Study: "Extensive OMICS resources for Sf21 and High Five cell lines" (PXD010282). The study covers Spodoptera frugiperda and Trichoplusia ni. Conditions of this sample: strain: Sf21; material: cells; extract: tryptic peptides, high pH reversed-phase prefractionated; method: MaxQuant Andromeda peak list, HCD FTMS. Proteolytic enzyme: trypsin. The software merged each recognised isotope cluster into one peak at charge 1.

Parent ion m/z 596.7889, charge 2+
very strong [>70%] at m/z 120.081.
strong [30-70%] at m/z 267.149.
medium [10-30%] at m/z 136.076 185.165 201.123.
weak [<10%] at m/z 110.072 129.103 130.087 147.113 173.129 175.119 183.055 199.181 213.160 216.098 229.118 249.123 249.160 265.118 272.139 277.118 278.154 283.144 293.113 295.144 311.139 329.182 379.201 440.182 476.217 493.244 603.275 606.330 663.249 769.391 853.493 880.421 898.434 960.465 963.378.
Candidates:
1. FFEYINTMK, 99%
Elemental formula: C57H81N11O15S; Monoisotopic mass: 1191.5634 Da; Share of listed intensity explained: 74%; Bonds covered: 7 of 8; Order not fixed by the main ion series: none
Explained peaks: imm F at 120.081 | a(2) at 267.149 | imm Y at 136.076 | y(1)-H2O at 129.103 | y(1) at 147.113 | y(4) at 493.244 | int(FE) at 277.118 | y(6) at 769.391 | y(7) at 898.434 | b(2) at 295.144 | y(1)-NH3 at 130.087 | int(FE-CO) at 249.123 | y(3) at 379.201 | y(5) at 606.330 | int(NT) at 216.098 | y(2) at 278.154 | int(EY) at 293.113 | int(FEY) at 440.182 | y(7)-H2O at 880.421 | int(EY-CO) at 265.118 | int(INT) at 329.182 | y(4)-NH3 at 476.217